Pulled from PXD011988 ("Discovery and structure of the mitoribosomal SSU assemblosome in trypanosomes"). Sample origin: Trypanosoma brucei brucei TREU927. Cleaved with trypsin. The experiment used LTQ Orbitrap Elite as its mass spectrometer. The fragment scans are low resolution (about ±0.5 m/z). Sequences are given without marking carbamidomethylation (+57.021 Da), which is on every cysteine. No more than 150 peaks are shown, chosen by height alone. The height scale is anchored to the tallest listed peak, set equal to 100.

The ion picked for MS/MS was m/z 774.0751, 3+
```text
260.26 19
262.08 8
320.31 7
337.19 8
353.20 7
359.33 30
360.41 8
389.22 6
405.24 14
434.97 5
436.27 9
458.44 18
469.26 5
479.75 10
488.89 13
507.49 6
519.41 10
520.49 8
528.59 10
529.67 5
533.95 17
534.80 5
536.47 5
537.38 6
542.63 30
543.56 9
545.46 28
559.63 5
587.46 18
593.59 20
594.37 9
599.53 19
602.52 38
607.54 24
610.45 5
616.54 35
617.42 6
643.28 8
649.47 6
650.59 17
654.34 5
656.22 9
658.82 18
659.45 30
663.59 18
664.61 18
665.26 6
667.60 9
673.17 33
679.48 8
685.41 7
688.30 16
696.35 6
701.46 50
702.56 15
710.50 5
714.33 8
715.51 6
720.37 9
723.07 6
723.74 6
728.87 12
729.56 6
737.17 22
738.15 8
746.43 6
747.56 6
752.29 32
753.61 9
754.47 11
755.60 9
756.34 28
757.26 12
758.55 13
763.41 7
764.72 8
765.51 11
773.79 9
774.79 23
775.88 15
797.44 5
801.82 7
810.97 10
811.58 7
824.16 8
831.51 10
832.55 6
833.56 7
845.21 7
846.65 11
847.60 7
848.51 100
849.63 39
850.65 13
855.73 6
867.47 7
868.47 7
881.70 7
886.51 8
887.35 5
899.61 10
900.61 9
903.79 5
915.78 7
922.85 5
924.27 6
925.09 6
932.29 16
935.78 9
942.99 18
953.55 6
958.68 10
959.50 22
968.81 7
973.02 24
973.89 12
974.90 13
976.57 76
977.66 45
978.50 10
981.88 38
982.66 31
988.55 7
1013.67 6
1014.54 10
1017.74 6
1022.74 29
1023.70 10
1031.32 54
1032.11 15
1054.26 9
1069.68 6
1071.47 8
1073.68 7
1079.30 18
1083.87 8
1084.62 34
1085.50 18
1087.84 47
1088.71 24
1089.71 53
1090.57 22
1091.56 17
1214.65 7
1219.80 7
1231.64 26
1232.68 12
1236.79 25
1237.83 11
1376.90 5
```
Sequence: SEHDLGIFNAFLQFNEVVLK
Confidence: 90%
Bond coverage: 13 of 19
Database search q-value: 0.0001
From protein: NAD-specific glutamate dehydrogenase (Tb09.160.4310, Q38EX6)
Measured neutral mass: 2319.203 Da
Order not fixed by the main ion series: S1-D4, L5-I7, F8-N9
Marked peaks:
y2 260.26
y3 359.33
y4 458.44
y5 587.46
y6 701.46
y7 848.51
y8 976.57
y8^2+ 488.89
y9 1089.71
y9^2+ 545.46
y10 1236.79
b4 469.26
b7 752.29
b9 1013.67
b10 1084.62
b10^2+ 542.63
b11 1231.64
b11^2+ 616.54
b12^2+ 673.17
b13^2+ 737.17
b15^2+ 867.47
b16^2+ 932.29
b17^2+ 981.88
b18^2+ 1031.32
b19^2+ 1087.84
y7-17 831.51
b10-18^2+ 533.95
y3 isotope 360.41
y6 isotope 702.56
y7 isotope 849.63
y8 isotope 977.66
b10 isotope 1085.50
y9 isotope 1090.57
b11 isotope 1232.68
y10 isotope 1237.83